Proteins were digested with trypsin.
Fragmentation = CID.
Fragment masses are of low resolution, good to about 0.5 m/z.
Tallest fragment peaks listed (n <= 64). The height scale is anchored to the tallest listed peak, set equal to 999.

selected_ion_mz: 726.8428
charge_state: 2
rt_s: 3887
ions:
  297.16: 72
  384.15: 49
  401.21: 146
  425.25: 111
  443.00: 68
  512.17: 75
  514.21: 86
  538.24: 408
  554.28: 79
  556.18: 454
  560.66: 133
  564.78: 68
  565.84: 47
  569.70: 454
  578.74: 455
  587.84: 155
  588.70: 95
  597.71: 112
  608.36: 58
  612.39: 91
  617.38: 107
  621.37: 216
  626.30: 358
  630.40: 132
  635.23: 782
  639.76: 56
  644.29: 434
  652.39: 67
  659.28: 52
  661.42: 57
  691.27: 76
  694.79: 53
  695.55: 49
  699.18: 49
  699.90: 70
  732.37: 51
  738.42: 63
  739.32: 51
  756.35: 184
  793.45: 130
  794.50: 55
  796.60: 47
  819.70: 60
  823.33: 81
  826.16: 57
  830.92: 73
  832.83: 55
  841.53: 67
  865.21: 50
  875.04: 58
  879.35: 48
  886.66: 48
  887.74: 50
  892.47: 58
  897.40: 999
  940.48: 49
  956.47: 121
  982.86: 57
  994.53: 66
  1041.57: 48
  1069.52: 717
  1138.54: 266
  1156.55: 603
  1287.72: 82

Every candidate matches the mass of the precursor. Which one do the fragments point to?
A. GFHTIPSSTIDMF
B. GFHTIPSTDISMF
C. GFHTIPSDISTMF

B.

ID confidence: 99%
Marked peaks:
m/z 897.40: y8
m/z 635.23: b6-H2O or b12-H2O(2+)
m/z 1069.52: b10
m/z 1156.55: b11
m/z 578.74: b11(2+)
m/z 556.18: b5
m/z 644.29: b12(2+)
m/z 538.24: b5-H2O
m/z 1138.54: b11-H2O
m/z 956.47: b9
m/z 425.25: b4-H2O
m/z 612.39: y5
m/z 1287.72: b12
m/z 823.33: b8-H2O
m/z 297.16: y2
m/z 841.53: b8
m/z 384.15: y3
m/z 879.35: y8-H2O
m/z 1041.57: a10